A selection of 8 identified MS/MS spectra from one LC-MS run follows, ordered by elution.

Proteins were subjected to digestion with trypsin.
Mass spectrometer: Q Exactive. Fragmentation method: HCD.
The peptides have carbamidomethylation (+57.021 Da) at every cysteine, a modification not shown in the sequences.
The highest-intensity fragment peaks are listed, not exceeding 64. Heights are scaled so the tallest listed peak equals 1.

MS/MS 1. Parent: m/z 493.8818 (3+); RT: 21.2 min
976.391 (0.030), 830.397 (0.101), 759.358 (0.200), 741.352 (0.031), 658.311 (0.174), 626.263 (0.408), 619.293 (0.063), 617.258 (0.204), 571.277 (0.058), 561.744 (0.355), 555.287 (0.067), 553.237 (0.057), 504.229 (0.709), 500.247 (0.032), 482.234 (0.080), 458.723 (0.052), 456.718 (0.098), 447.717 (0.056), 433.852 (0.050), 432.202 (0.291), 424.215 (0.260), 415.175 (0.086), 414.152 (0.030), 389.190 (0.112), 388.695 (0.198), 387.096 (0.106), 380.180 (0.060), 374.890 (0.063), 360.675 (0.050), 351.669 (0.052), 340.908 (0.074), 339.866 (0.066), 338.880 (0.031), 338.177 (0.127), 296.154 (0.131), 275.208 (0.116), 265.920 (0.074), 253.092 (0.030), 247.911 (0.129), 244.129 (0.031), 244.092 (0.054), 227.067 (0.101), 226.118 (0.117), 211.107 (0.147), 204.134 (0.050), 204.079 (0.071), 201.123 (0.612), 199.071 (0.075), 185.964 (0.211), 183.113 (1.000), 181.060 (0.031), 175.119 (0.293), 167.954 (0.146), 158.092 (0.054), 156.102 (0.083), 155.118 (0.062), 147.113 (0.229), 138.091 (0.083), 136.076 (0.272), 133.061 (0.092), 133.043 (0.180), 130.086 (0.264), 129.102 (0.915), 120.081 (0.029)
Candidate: EVEDCATSRPCR (near certain, 99%)
Intensity explained: 43%
Fragment ions:
* 504.229 = y8 2+
* 201.123 = a2
* 626.263 = y10 2+
* 561.744 = y9 2+
* 175.119 = y1
* 432.202 = y3
* 424.215 = y7 2+
* 617.258 = y10-H2O 2+
* 759.358 = y6-NH3
* 388.695 = y6 2+
* 133.043 = Imm-C(cam)
* 658.311 = y5-NH3
* 211.107 = b2-H2O
* 830.397 = y7-NH3
* 415.175 = y3-NH3
* 380.180 = y6-NH3 2+
* 571.277 = y4-NH3
* 158.092 = y1-NH3

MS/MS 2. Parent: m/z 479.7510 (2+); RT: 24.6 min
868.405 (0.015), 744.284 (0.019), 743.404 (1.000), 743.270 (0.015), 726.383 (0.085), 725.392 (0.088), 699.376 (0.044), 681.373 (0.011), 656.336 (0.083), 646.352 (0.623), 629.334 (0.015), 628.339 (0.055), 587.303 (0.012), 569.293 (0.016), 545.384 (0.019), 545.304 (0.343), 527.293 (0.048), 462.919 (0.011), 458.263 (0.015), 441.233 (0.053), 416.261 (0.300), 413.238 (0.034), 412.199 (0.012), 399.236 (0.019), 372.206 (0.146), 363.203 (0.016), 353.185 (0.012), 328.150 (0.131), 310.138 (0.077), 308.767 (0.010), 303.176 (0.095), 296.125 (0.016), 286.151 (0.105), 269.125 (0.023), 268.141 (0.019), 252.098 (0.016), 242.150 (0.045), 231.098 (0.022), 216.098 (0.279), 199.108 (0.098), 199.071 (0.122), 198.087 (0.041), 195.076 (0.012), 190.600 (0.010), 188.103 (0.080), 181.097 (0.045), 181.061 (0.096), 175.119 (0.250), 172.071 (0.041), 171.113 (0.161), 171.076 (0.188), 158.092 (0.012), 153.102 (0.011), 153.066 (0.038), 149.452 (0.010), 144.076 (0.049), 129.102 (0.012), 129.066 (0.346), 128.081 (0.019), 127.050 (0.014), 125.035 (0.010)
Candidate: TNPTEIQR (near certain, 99%)
Intensity explained: 78%
Fragment ions:
* 743.404 = y6
* 646.352 = y5
* 545.304 = y4
* 416.261 = y3
* 216.098 = b2
* 175.119 = y1
* 171.113 = int. PT-CO
* 372.206 = y6 2+
* 328.150 = int. PTE
* 199.071 = b2-NH3
* 286.151 = y2-NH3
* 199.108 = int. PT
* 303.176 = y2
* 725.392 = y6-H2O
* 726.383 = y6-NH3
* 188.103 = a2
* 310.138 = int. PTE-H2O
* 628.339 = y5-H2O
* 441.233 = int. PTEI
* 527.293 = y4-H2O
* 242.150 = int. IQ
* 181.097 = int. PT-H2O
* 198.087 = b2-H2O
* 231.098 = int. TE
* 399.236 = y3-NH3
* 296.125 = b3-NH3
* 363.203 = y6-H2O 2+
* 569.293 = int. PTEIQ
* 158.092 = y1-NH3

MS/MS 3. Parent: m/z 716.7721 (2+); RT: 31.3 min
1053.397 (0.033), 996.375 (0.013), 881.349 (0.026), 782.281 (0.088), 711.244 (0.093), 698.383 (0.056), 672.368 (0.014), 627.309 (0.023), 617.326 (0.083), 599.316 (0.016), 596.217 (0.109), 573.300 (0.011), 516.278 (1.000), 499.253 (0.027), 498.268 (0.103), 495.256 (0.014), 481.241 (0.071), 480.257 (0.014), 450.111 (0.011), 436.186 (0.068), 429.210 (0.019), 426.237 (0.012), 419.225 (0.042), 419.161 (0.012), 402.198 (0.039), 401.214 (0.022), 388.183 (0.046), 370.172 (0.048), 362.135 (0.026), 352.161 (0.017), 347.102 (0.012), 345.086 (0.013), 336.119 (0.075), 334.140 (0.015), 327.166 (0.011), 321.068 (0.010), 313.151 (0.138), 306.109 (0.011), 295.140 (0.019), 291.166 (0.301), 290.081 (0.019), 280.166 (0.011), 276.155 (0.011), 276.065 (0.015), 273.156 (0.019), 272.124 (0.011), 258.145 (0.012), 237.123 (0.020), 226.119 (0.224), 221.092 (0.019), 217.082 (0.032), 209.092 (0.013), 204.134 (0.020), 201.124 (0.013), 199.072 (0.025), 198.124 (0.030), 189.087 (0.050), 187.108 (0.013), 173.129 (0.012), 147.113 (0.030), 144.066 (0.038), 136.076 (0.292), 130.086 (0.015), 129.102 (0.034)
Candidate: DTYGDVADCCEK (near certain, 99%)
Intensity explained: 29%
Fragment ions:
* 136.076 = Imm-Y
* 596.217 = y4
* 711.244 = y5
* 782.281 = y6
* 336.119 = int. YGD
* 436.186 = y3
* 189.087 = a2
* 129.102 = y1-H2O
* 1053.397 = y9
* 217.082 = b2
* 147.113 = y1
* 881.349 = y7
* 362.135 = b3-H2O
* 199.072 = b2-H2O
* 130.086 = y1-NH3
* 996.375 = y8
* 347.102 = int. ADC
* 258.145 = y2-H2O
* 419.161 = b4-H2O
* 272.124 = int. GDV
* 276.155 = y2
* 450.111 = int. CCE

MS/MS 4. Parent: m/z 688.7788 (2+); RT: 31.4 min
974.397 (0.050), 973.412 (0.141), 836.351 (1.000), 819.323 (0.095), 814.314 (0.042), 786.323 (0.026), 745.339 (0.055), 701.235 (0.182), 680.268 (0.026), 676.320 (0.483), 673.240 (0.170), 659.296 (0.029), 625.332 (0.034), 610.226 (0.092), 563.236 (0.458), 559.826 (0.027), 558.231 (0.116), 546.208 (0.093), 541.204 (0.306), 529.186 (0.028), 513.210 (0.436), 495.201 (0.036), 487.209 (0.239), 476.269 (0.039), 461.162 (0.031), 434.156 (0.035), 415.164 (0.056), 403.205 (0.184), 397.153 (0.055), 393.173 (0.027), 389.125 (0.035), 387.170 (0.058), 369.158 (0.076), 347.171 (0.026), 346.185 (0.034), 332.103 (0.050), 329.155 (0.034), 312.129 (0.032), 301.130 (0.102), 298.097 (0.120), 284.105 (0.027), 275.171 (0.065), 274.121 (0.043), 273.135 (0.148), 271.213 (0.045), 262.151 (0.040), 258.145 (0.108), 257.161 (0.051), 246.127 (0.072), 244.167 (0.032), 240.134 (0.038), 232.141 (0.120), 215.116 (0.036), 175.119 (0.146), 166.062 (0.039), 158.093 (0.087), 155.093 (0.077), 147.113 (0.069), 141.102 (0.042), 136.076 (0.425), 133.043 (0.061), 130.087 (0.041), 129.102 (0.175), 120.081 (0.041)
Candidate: (-17.03)-QEYHCICGNGR (near certain, 99%)
Intensity explained: 76%
Fragment ions:
* 836.351 = y7
* 676.320 = y6
* 563.236 = y5
* 513.210 = a4
* 136.076 = Imm-Y
* 541.204 = b4
* 487.209 = y8 2+
* 403.205 = y4
* 701.235 = b5
* 673.240 = a5
* 273.135 = int. YH-CO
* 175.119 = y1
* 973.412 = y8
* 298.097 = int. HC
* 232.141 = y2
* 301.130 = int. YH
* 819.323 = y7-NH3
* 546.208 = y5-NH3
* 158.093 = y1-NH3
* 246.127 = int. CI-CO
* 133.043 = Imm-C(cam)
* 332.103 = int. CGN
* 274.121 = int. CI
* 814.314 = b6
* 215.116 = y2-NH3
* 434.156 = int. CIC
* 389.125 = int. CGNG
* 346.185 = y3
* 329.155 = y3-NH3
* 461.162 = int. YHC
* 659.296 = y6-NH3
* 786.323 = a6
* 680.268 = precursor-NH3 2+

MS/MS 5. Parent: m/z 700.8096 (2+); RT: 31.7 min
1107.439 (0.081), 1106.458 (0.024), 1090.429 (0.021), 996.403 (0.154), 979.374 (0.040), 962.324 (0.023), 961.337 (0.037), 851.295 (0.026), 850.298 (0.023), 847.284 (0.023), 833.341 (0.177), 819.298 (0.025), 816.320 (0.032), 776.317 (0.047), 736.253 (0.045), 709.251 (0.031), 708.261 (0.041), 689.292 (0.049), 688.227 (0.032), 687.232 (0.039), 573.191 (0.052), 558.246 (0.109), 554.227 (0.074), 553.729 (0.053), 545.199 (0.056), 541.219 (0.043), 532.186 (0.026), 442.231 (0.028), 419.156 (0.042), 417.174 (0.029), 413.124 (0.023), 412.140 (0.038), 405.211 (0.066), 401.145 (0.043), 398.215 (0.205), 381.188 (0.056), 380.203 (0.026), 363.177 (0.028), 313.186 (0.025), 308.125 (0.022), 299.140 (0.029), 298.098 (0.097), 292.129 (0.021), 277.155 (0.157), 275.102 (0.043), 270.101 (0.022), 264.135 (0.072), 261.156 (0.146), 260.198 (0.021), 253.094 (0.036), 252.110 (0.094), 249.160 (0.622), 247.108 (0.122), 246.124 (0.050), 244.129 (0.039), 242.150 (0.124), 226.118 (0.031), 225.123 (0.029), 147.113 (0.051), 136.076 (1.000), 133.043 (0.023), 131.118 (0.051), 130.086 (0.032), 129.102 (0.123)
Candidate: YLQYGSMCHNK (near certain, 99%)
Intensity explained: 78%
Fragment ions:
* 136.076 = Imm-Y
* 249.160 = a2
* 398.215 = y3
* 833.341 = y7
* 277.155 = b2
* 996.403 = y8
* 261.156 = y2
* 242.150 = int. LQ
* 129.102 = y1-H2O
* 558.246 = y4
* 298.098 = int. CH
* 252.110 = int. HN
* 1107.439 = y9-NH3
* 554.227 = y9-NH3 2+
* 264.135 = int. QY-CO
* 405.211 = b3
* 381.188 = y3-NH3
* 553.729 = y9-H2O 2+
* 147.113 = y1
* 689.292 = y5
* 776.317 = y6
* 541.219 = y4-NH3
* 979.374 = y8-NH3
* 244.129 = y2-NH3
* 412.140 = int. CHN
* 816.320 = y7-NH3
* 130.086 = y1-NH3
* 417.174 = y7 2+
* 380.203 = y3-H2O
* 1106.458 = y9-H2O
* 133.043 = Imm-C(cam)
* 308.125 = int. YGS
* 270.101 = int. CH-CO
* 292.129 = int. QY

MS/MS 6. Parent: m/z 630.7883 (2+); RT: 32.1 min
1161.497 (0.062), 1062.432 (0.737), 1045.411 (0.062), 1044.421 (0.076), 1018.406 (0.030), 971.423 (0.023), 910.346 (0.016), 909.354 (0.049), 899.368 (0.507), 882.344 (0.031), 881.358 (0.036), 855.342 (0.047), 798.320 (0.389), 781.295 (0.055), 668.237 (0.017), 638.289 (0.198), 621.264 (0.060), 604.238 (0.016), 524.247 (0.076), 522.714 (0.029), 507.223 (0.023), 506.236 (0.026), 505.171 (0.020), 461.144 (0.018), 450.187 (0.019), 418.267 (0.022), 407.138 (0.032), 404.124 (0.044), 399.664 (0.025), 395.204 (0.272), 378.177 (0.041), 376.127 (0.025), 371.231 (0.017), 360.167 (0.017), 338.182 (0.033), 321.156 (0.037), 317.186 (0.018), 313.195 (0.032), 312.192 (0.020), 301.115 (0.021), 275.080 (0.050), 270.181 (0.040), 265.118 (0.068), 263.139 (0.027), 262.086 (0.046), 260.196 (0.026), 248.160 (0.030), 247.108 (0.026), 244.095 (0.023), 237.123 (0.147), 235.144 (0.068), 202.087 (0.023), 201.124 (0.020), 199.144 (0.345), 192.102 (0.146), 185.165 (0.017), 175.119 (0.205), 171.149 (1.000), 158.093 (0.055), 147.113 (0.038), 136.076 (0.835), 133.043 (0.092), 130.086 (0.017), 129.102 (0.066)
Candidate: VVYTCNEGYR (near certain, 99%)
Intensity explained: 88%
Fragment ions:
* 171.149 = a2
* 136.076 = Imm-Y
* 1062.432 = y8
* 899.368 = y7
* 798.320 = y6
* 199.144 = b2
* 395.204 = y3
* 175.119 = y1
* 638.289 = y5
* 237.123 = int. YT-CO
* 133.043 = Imm-C(cam)
* 524.247 = y4
* 1044.421 = y8-H2O
* 265.118 = int. YT
* 235.144 = int. VY-CO
* 1045.411 = y8-NH3
* 1161.497 = y9
* 621.264 = y5-NH3
* 781.295 = y6-NH3
* 158.093 = y1-NH3
* 275.080 = int. CN
* 262.086 = int. TC
* 404.124 = int. CNE
* 378.177 = y3-NH3
* 321.156 = y2-NH3
* 881.358 = y7-H2O
* 338.182 = y2
* 882.344 = y7-NH3
* 522.714 = y8-H2O 2+
* 263.139 = int. VY
* 506.236 = y4-H2O
* 247.108 = int. YT-H2O
* 376.127 = int. TCN
* 399.664 = y6 2+
* 507.223 = y4-NH3
* 244.095 = int. NE
* 301.115 = int. NEG
* 505.171 = int. TCNE
* 450.187 = y7 2+
* 461.144 = int. CNEG

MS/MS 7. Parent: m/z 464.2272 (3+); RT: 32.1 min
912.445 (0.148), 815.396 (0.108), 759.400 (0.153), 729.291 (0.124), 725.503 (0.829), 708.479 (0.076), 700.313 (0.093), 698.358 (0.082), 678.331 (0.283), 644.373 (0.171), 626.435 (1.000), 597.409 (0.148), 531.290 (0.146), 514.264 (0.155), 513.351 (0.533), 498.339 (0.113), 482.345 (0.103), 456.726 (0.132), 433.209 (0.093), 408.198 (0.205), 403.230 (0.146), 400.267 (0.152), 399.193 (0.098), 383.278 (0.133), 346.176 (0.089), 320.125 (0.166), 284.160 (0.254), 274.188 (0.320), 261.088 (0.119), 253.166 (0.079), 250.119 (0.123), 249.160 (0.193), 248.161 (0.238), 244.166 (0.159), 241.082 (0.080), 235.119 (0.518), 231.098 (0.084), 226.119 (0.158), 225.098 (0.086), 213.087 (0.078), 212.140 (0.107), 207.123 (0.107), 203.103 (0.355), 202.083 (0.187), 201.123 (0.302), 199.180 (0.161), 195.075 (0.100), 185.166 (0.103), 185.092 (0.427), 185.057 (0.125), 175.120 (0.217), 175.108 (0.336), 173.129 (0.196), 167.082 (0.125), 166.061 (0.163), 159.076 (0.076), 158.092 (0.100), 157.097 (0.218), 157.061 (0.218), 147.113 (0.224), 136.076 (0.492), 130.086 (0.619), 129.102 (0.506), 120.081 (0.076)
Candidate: EEMNKDLQEVR (very likely, 90%)
Intensity explained: 13%
Fragment ions:
* 274.188 = y2
* 175.120 = y1
* 644.373 = y5
* 514.264 = y4-NH3
* 759.400 = y6
* 403.230 = y3
* 531.290 = y4
* 729.291 = b6-H2O
* 158.092 = y1-NH3
* 231.098 = a2
* 241.082 = b2-H2O
Another precursor seems to contribute: TTVLIRPK [z=2] - y1 147.113, b2 203.103, y2 244.166, y3 400.267, y4 513.351, y5 626.435, y6 725.503

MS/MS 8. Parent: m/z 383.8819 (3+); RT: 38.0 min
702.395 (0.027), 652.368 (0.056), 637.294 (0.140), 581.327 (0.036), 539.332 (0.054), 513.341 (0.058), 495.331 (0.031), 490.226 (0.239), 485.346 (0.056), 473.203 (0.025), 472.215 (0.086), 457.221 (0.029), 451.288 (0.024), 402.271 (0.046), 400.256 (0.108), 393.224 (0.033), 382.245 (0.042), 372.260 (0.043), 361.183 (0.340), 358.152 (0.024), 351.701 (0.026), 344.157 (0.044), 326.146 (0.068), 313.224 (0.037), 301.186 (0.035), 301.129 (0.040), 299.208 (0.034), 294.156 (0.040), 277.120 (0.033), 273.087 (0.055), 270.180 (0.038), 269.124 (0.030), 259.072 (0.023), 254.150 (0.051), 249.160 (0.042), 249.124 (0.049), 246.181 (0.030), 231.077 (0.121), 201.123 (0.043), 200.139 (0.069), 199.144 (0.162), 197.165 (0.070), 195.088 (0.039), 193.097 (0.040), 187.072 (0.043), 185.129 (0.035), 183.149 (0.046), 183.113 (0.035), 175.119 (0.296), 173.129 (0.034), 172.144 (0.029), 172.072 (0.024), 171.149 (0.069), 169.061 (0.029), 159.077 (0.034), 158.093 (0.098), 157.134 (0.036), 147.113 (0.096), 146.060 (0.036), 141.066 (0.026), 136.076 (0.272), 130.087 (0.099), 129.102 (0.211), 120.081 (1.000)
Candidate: KATVLFEGER (near certain, 99%)
Intensity explained: 58%
Fragment ions:
* 120.081 = Imm-F
* 361.183 = y3
* 175.119 = y1
* 490.226 = y4
* 637.294 = y5
* 400.256 = b4
* 158.093 = y1-NH3
* 472.215 = y4-H2O
* 200.139 = b2
* 513.341 = b5
* 485.346 = a5
* 249.124 = int. FE-CO
* 344.157 = y3-NH3
* 187.072 = int. EG
* 372.260 = a4
* 201.123 = int. TV
* 382.245 = b4-H2O
* 183.113 = b2-NH3
* 301.186 = b3
* 159.077 = int. EG-CO
* 173.129 = int. TV-CO
* 277.120 = int. FE
* 495.331 = b5-H2O
* 172.144 = a2
* 169.061 = int. EG-H2O
* 473.203 = y4-NH3